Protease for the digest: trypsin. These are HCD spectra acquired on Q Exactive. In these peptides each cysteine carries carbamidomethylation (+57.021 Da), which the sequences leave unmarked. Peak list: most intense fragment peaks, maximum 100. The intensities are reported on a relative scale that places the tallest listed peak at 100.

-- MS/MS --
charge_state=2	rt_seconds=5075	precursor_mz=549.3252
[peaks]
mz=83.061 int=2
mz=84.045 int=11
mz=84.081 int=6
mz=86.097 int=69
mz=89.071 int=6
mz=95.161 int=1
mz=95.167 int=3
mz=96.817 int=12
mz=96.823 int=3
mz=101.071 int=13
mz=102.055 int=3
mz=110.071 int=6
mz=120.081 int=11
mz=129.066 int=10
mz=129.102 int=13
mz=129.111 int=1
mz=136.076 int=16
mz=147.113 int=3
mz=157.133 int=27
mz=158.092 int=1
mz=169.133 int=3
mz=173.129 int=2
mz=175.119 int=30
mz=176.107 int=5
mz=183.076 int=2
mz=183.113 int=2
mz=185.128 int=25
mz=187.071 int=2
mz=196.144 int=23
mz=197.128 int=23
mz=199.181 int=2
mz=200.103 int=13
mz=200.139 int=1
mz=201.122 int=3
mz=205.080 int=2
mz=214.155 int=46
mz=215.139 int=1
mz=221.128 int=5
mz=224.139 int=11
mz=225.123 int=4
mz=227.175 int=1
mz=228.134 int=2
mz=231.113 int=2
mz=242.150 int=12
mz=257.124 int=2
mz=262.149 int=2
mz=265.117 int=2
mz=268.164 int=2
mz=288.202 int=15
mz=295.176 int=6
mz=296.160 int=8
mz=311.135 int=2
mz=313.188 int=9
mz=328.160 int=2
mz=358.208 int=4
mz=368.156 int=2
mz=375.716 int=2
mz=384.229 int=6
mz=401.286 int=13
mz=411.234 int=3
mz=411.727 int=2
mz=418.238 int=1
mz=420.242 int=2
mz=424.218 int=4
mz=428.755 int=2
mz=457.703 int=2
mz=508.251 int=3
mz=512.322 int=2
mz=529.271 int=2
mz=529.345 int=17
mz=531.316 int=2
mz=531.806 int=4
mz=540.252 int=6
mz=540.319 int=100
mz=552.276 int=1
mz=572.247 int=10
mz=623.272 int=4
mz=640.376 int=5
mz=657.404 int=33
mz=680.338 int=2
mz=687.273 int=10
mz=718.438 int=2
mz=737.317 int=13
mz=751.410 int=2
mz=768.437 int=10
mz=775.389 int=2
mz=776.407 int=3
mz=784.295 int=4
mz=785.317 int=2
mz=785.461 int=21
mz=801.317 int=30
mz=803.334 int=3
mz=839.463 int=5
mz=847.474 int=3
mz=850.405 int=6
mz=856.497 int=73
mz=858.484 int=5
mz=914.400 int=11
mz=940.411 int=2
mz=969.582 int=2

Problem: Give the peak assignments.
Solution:
- 175.12: y1
- 288.20: y2
- 401.29: y3
- 529.35: y4
- 657.40: y5
- 785.46: y6
- 856.50: y7
- 428.76: y7 2+
- 969.58: y8
- 242.15: b2
- 313.19: b3
- 158.09: y1-NH3
- 512.32: y4-NH3
- 640.38: y5-NH3
- 768.44: y6-NH3
- 420.24: y7-NH3 2+
- 224.14: b2-H2O
- 225.12: b2-NH3
- 295.18: b3-H2O
- 296.16: b3-NH3
- 424.22: b4-NH3
- 552.28: b5-NH3
- 680.34: b6-NH3
- 101.07: a1
- 214.16: a2
- 540.32: prec-H2O 2+
- 199.18: internal LL-CO
- 200.10: internal AQ
- 227.18: internal LL
- 257.12: internal QQ
- 328.16: internal AQQ
- 84.05: Imm-Q-NH3
- 86.10: Imm-L/I

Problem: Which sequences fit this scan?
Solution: QIAQQQLLR (prob. 99%)
Probable second peptide in the scan: ALINDYM(ox)SR (2+), giving b2 185.13, y2 262.15, y4 572.25, y5 687.27, y6 801.32, y7 914.40